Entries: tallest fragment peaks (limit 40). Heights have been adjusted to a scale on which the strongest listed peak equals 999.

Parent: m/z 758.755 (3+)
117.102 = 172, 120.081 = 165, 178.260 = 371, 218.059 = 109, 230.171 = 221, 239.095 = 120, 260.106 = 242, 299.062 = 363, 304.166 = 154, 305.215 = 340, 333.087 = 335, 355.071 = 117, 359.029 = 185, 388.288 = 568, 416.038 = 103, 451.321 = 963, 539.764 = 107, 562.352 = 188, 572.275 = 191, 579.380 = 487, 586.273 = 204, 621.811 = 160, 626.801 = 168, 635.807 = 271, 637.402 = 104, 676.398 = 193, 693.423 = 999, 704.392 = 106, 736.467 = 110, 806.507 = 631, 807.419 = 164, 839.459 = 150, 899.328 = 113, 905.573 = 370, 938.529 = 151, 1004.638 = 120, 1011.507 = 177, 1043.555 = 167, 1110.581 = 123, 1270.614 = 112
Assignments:
* 451.32 = y1
* 579.38 = y2
* 693.42 = y3
* 806.51 = y4
* 905.57 = y5
* 1004.64 = y6
* 260.11 = b2
* 1270.61 = b9
* 635.81 = b9(2+)
* 562.35 = y2-17
* 676.40 = y3-17
* 626.80 = b9-18(2+)
* 218.06 = internal C(cam)G
* 304.17 = internal GFV
* 333.09 = internal C(cam)GD
* 637.40 = internal K(tmtpro)GF
* 736.47 = internal K(tmtpro)GFV
* 120.08 = F immonium
* 305.22 = cleaved tag
Candidate peptides:
- VC(cam)GDSDK(tmtpro)GFVVINQK(tmtpro)	almost certain
Mods: carbamidomethylation on C2, a TMTpro tag on K7 and a TMTpro tag on K15 | Chemical formula: C87[13C]14H166N22[15N]4O30S | Share of listed intensity explained: 60% | Bonds covered: 7 of 14 | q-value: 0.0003 | Precursor neutral mass: 2273.243 Da

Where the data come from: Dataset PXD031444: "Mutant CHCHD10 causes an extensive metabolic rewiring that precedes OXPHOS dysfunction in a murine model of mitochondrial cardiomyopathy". Sample source (organism): Mus musculus. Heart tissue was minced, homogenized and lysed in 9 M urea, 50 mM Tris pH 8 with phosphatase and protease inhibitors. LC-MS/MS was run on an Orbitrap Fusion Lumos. Conditions of this sample: material: heart. The sample was digested using trypsin. The instrument was Orbitrap Fusion Lumos, and the fragmentation method was HCD.